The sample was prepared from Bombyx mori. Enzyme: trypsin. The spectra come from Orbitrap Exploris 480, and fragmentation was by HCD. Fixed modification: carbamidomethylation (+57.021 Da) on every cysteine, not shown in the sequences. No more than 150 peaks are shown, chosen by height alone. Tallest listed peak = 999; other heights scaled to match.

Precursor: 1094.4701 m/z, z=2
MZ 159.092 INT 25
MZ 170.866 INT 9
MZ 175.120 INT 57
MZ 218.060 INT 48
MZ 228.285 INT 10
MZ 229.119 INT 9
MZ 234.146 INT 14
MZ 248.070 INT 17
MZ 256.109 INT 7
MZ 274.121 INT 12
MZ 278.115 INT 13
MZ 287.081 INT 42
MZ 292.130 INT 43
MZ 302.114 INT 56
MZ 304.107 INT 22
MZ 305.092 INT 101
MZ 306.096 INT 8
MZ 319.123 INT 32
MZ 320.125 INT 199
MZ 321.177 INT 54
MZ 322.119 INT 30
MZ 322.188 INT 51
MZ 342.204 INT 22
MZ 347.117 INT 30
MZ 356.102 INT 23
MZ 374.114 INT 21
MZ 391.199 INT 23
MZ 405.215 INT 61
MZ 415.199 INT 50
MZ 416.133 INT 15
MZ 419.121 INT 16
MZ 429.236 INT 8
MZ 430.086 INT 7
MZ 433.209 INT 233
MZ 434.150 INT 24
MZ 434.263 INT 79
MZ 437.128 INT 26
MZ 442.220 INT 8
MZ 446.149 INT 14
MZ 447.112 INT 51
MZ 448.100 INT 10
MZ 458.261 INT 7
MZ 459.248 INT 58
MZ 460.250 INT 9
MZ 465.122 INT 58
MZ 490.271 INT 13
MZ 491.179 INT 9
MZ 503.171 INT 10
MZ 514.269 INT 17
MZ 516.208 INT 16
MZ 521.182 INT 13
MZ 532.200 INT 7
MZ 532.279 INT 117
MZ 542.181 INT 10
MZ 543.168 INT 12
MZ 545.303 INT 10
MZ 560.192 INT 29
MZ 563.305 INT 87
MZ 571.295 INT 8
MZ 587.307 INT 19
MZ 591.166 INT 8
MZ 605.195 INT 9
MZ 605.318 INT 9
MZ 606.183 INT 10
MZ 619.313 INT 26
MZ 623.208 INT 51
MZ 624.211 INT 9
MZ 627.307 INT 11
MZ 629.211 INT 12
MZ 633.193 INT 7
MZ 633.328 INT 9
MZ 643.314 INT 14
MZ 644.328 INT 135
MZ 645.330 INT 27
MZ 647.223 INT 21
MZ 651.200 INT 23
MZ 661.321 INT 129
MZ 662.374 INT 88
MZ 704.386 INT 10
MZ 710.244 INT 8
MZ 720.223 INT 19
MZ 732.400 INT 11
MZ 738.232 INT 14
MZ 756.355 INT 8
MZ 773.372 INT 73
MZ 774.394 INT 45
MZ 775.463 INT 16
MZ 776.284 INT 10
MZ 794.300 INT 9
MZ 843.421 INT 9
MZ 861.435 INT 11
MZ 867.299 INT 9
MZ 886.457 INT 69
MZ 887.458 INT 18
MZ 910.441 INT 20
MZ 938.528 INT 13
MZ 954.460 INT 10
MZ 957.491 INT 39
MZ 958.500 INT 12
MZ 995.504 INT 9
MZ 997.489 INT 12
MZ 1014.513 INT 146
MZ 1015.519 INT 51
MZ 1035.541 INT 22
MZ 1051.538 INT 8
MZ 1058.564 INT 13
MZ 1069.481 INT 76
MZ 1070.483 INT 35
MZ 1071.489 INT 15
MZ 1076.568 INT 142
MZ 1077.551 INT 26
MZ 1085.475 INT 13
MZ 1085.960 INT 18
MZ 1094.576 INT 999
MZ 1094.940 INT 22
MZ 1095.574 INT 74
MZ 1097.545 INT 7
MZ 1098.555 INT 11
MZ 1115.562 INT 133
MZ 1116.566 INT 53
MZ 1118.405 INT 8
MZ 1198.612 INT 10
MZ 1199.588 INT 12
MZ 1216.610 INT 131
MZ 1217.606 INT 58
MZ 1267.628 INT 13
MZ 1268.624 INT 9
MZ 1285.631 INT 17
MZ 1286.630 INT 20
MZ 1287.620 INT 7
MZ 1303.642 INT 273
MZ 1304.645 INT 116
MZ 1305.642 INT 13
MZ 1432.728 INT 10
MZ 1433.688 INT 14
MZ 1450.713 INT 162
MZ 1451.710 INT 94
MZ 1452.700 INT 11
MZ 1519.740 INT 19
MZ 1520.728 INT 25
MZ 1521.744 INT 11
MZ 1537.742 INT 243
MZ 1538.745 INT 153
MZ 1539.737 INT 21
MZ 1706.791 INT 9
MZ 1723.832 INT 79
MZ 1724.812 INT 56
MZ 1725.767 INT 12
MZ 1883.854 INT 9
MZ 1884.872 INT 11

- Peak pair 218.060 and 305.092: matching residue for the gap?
  Spacing 87.032 -> serine (S), residue mass 87.032.

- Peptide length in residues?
  It contains 19 residues.

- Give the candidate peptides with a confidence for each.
  CGSCWSFSTTGALEGQHFR
Probability: 99%

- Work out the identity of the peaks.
  y1 175.120, y2 322.188, y3 459.248, y4 587.307, y5 644.328, y6 773.372, y7 886.457, y8 957.491, y9 1014.513, y10 1115.562, y11 1216.610, y12 1303.642, y13 1450.713, y14 1537.742, y15 1723.832, y16 1883.854, b2 218.060, b3 305.092, b4 465.122, b5 651.200, b6 738.232, y3-NH3 442.220, y5-NH3 627.307, y9-NH3 997.489, y10-H2O 1097.545, y11-NH3 1199.588, y12-H2O 1285.631, y12-H2O^2 643.314, y13-NH3 1433.688, y14-H2O 1519.740, y14-NH3 1520.728, y15-NH3 1706.791, b3-H2O 287.081, b4-H2O 447.112, b5-H2O 633.193, b6-H2O 720.223, b7-H2O 867.299, a4 437.128, a5 623.208, a6 710.244, prec-H2O^2 1085.475, prec-NH3^2 1085.960, internal SC 248.070, internal WS-H2O 256.109, internal WS 274.121, internal CW-CO 319.123, internal CW 347.117, internal SCW 434.150, internal SCWS 521.182, immonium W 159.092, b3 M+1 306.096, y3 M+1 460.250, a5 M+1 624.211, y5 M+1 645.330, y7 M+1 887.458, y8 M+1 958.500, y9 M+1 1015.519, y10 M+1 1116.566, y11 M+1 1217.606, y12-H2O M+1 1286.630, y12 M+1 1304.645, y12 M+2 1305.642, y13 M+1 1451.710, y14-NH3 M+1 1521.744, y14 M+1 1538.745, y14 M+2 1539.737, y16 M+1 1884.872

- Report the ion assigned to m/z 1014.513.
  The ion y9 accounts for m/z 1014.513: the last 9 residues (GALEGQHFR), charge 1+.

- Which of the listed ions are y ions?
  y1, y2, y3, y4, y5, y6, y7, y8, y9, y10, y11, y12, y13, y14, y15 and y16.